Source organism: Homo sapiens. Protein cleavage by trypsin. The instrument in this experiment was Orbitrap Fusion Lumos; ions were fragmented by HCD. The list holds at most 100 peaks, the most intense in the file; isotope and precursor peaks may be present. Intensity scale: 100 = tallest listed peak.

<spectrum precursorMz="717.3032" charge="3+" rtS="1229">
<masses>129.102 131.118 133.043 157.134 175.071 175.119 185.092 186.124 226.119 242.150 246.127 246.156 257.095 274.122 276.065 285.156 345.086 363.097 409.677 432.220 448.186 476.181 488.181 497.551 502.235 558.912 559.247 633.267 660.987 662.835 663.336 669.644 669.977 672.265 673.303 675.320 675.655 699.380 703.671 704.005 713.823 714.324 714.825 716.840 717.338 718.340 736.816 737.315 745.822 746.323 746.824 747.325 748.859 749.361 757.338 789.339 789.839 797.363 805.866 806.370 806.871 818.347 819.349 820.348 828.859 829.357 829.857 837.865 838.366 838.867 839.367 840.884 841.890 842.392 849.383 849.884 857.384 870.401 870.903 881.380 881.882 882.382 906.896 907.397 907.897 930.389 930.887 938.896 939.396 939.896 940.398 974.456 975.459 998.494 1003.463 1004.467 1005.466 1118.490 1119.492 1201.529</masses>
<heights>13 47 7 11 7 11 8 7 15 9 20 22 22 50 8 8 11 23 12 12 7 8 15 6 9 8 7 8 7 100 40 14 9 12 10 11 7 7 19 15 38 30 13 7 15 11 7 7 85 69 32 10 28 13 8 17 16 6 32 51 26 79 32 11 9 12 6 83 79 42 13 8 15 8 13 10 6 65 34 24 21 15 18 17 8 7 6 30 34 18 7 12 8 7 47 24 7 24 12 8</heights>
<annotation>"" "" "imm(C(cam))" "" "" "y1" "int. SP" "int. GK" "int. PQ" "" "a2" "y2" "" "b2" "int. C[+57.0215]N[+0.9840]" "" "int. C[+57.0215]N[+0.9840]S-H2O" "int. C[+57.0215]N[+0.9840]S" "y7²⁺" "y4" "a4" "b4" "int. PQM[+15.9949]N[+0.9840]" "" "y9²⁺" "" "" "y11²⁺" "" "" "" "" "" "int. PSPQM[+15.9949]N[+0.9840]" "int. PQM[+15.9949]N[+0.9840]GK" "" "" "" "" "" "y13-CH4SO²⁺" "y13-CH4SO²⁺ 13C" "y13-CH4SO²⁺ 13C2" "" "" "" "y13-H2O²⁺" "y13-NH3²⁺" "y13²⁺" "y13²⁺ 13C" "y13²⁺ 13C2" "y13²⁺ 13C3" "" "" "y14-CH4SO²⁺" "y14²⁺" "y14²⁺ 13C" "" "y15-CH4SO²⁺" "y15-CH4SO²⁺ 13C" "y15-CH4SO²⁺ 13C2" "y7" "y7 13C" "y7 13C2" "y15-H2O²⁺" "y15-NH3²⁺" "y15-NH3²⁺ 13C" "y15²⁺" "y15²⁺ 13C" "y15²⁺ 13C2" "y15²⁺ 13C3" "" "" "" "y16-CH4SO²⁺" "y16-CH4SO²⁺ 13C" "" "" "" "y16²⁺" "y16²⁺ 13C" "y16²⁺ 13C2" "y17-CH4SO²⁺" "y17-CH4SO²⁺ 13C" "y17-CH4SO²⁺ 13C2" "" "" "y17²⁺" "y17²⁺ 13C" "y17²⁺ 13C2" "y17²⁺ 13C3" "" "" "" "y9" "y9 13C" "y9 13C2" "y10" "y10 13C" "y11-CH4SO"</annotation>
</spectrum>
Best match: LC[+57.0215]N[+0.9840]SPSPQM[+15.9949]N[+0.9840]GKPC[+57.0215]EGEAR (99%)
Modifications: carbamidomethylation on C2, deamidation on N3, oxidation on M9, deamidation on N10 and carbamidomethylation on C14
Precursor error: +0.2 ppm
Intensity explained: 69%
Protein: Thrombospondin-1 (THBS1, P07996)
Taxon: Homo sapiens
Order not fixed by the main ion series: L1-C2, P7-Q8, G11-K12, P13-E15, G16-E17